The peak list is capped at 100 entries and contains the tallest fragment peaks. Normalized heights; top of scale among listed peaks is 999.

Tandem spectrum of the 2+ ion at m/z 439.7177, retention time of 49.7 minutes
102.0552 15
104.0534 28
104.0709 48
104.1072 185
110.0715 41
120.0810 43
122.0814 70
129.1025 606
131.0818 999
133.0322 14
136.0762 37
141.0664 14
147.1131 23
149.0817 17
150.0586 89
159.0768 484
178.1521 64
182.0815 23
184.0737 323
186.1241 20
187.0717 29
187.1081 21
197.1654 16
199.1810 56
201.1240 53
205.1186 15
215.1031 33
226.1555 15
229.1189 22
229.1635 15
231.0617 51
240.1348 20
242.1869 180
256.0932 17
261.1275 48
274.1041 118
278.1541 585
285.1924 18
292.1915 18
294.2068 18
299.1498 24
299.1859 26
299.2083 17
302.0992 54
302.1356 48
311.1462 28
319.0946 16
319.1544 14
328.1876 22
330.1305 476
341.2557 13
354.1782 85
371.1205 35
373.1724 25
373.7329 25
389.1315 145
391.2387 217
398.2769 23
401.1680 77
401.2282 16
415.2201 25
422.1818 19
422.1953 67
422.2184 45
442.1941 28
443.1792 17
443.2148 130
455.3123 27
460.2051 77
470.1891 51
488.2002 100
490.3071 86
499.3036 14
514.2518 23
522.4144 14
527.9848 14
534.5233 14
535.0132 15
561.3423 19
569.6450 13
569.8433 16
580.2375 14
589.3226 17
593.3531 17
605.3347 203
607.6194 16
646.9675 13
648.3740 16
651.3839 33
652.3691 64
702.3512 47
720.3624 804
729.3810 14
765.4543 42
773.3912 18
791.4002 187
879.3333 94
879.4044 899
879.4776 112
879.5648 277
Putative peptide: SADDVIKM
ID confidence: almost certain
Modifications: none
Calculated mass: 877.4215 Da
Bond coverage: 7 of 7
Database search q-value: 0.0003
Measured neutral mass: 877.421 Da
Matched peaks: 150.0586 (y1+), 278.1541 (y2+), 391.2387 (y3+), 490.3071 (y4+), 605.3347 (y5+), 720.3624 (y6+), 791.4002 (y7+), 159.0768 (b2+), 274.1041 (b3+), 389.1315 (b4+), 488.2002 (b5+), 729.3810 (b7+), 261.1275 (y2-NH3+), 702.3512 (y6-H2O+), 773.3912 (y7-H2O+), 141.0664 (b2-H2O+), 256.0932 (b3-H2O+), 371.1205 (b4-H2O+), 470.1891 (b5-H2O+), 131.0818 (a2+), 460.2051 (a5+), 187.0717 (internal AD), 187.1081 (internal DV-CO), 215.1031 (internal DV), 231.0617 (internal DD), 242.1869 (internal IK), 302.0992 (internal ADD), 328.1876 (internal DVI), 330.1305 (internal DDV), 341.2557 (internal VIK), 401.1680 (internal ADDV), 443.2148 (internal DDVI), 104.0534 (imm M)

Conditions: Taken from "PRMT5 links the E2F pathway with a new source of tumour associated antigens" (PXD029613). Biological source: Homo sapiens. The sample: strain: HCT116; material: colon cancer cells. These peptides were analyzed without prior protease digestion. Analysis was carried out on Orbitrap Fusion Lumos.